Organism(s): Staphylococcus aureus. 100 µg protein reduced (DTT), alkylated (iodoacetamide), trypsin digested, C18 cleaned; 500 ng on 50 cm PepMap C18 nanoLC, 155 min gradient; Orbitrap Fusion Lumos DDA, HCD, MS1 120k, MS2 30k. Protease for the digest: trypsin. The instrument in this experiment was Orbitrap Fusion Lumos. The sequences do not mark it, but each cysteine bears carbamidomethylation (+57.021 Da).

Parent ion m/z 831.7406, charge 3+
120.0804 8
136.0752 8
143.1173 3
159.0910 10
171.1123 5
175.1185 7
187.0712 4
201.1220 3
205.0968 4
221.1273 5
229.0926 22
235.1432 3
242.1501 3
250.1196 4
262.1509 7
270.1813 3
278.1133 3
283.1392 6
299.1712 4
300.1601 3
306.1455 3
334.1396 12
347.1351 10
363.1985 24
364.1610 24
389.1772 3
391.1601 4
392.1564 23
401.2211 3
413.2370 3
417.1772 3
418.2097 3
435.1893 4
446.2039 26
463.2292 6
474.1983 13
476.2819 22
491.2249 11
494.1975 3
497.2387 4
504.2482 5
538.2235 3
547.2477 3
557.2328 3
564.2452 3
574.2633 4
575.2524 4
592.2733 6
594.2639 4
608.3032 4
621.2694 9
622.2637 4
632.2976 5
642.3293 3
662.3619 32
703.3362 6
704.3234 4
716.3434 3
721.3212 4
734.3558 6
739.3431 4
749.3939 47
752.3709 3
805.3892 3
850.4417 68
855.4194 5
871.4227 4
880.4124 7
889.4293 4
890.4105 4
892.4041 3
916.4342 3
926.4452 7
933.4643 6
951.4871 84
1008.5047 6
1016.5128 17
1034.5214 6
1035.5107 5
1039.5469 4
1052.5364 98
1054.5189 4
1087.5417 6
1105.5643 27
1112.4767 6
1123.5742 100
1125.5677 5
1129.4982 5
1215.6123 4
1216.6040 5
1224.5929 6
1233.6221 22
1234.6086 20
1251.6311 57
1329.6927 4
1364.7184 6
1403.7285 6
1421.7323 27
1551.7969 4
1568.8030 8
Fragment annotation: y1 +R at 175.1185; y2 +S at 262.1509; y3 +T at 363.1985; y4 +I at 476.2819; y5 +W at 662.3619; y6 +S at 749.3939; y7 +T at 850.4417; y8 +T at 951.4871; y9 +T at 1052.5364; y10 +A at 1123.5742; y11 +Q at 1251.6311; y12 +L at 1364.7184; y13 +G at 1421.7323; y14 +F at 1568.8030; b3 +GGN at 229.0926; b4 +Y at 392.1564; b5 +V at 491.2249; b6 +T at 592.2733; b7 +F at 739.3431; b11 at 1129.4982; y9-H2O at 1034.5214; y9-NH3 at 1035.5107; y10-H2O at 1105.5643; y11-H2O at 1233.6221; y11-NH3 at 1234.6086; y13-H2O at 1403.7285; b5-NH3 at 474.1983; b6-H2O at 574.2633; b11-NH3 at 1112.4767; a4 at 364.1610; a5 at 463.2292; int(GL-CO) at 143.1173; int(GL) at 171.1123; int(GE) at 187.0712; int(VT) at 201.1220; int(FG) at 205.0968; int(LQ) at 242.1501; int(NY-CO) at 250.1196; int(NY) at 278.1133; int(GLQ) at 299.1712; int(TFG) at 306.1455; int(FGE) at 334.1396; int(GEFG) at 391.1601; int(WIT) at 401.2211; int(TFGE) at 435.1893; F immonium at 120.0804; Y immonium at 136.0752; W immonium at 159.0910
Likeliest peptide: GGNYVTFGEFGLQATTTSWITSR
ID confidence: firm
PTMs: none
Monoisotopic mass: 2492.1972 Da
Mass error: +1.1 ppm
Cleavages seen: 19 of 22
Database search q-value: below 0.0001
Protein's organism: Staphylococcus aureus
Observed mass: 2492.200 Da